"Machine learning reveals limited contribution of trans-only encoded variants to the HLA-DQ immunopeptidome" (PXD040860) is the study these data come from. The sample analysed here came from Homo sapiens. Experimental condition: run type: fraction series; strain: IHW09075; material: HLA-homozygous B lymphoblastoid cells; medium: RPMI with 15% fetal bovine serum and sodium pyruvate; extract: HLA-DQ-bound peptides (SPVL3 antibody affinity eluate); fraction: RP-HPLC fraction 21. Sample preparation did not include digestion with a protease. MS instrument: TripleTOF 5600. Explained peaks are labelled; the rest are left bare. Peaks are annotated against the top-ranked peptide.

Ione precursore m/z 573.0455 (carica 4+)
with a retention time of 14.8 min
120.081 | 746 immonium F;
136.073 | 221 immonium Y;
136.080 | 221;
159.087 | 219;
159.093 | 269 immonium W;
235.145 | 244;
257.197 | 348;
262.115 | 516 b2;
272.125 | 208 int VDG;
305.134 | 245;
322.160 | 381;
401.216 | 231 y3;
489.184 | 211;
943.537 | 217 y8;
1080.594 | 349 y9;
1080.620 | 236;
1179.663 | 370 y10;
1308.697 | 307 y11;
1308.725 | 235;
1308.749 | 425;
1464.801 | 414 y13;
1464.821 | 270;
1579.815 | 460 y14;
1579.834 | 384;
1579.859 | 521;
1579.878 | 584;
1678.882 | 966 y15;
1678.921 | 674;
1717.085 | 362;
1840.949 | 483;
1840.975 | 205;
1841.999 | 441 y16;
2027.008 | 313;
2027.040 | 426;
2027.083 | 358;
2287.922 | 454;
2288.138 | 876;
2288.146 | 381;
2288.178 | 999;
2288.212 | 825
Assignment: FNWYVDGVEVHNAKTKPRE, probability 0.99
PTMs: none | Formula: C104H153N29O30 | Precursor error: +8.3 ppm | Share of listed intensity explained: 34% | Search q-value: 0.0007